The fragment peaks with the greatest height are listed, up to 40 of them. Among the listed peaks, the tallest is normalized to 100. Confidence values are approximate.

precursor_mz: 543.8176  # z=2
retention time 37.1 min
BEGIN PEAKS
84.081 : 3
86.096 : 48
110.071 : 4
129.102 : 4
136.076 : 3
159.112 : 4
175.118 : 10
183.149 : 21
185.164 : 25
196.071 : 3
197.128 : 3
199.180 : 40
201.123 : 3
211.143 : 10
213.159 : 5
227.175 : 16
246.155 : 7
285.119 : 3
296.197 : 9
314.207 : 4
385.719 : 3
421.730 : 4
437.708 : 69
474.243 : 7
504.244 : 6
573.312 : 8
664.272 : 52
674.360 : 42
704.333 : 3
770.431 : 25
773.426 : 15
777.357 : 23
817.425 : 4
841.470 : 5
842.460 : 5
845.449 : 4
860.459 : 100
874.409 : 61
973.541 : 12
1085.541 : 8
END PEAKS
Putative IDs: {"ILSVTVNNAR": "99%"}
PTMs: none
Chemical formula: C46H83N15O15
Calculated mass: 1085.6193 Da
Intensity explained: 48%
Backbone bonds with an ion: 8 of 9
From protein: Uncharacterized protein (TGME49_283540, A0A125YJR9)
Fragment ions:
* 175.118 = y1 +R
* 246.155 = y2 +A
* 474.243 = y4 +NN
* 573.312 = y5 +V
* 674.360 = y6 +T
* 773.426 = y7 +V
* 860.459 = y8 +S
* 973.541 = y9 +L
* 227.175 = b2 +IL
* 314.207 = b3 +S
* 841.470 = b8
* 421.730 = y8-18^2
* 296.197 = b3-18
* 199.180 = a2
* 201.123 = int LS
* 86.096 = Imm-L/I
Likely interfering peptide: LVPLC[Carbamidomethyl]EEAR [z=2] - b2 213.159, y4 504.244, y5 664.272, y6 777.357, y7 874.409

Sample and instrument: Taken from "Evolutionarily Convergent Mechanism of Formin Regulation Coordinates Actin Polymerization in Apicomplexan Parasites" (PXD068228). This sample is of Toxoplasma gondii ME49 origin. Sample details: strain: ME49; extract: in-gel tryptic digest. Digestion of the proteins employed trypsin. The mass spectrometer used for acquisition was Orbitrap Eclipse.